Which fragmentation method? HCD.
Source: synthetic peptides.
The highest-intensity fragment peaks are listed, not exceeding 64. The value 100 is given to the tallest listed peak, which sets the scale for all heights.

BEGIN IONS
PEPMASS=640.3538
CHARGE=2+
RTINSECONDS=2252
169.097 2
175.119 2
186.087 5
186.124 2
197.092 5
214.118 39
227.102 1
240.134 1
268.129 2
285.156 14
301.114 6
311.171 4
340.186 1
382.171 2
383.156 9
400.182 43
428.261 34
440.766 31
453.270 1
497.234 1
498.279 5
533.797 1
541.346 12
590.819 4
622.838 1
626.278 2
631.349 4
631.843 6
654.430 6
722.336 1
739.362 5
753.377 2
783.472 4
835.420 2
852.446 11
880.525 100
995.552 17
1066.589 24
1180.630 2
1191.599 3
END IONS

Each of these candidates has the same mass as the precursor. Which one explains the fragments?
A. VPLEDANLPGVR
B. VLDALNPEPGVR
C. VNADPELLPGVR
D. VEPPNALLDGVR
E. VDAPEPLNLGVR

Which one? C, VNADPELLPGVR. Ion matches (b and y): 7 for A, 5 for B, 20 for C, 3 for D and 3 for E.

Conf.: high
Fragment ions: y1 at 175.119; internal NA at 186.087; a2 at 186.124; b2-NH3 at 197.092; b2 at 214.118; internal PE at 227.102; b3-NH3 at 268.129; b3 at 285.156; internal NAD at 301.114; internal PEL at 340.186; b4-H2O at 382.171; b4-NH3 at 383.156; b4 at 400.182; y4 at 428.261; y8^2+ at 440.766; internal PELL at 453.270; b5 at 497.234; y9^2+ at 498.279; y10^2+ at 533.797; y5 at 541.346; y11^2+ at 590.819; b6 at 626.278; precursor-H2O^2+ at 631.349; precursor-NH3^2+ at 631.843; y6 at 654.430; b7-NH3 at 722.336; b7 at 739.362; y7 at 783.472; b8-NH3 at 835.420; b8 at 852.446; y8 at 880.525; y9 at 995.552; y10 at 1066.589; y11 at 1180.630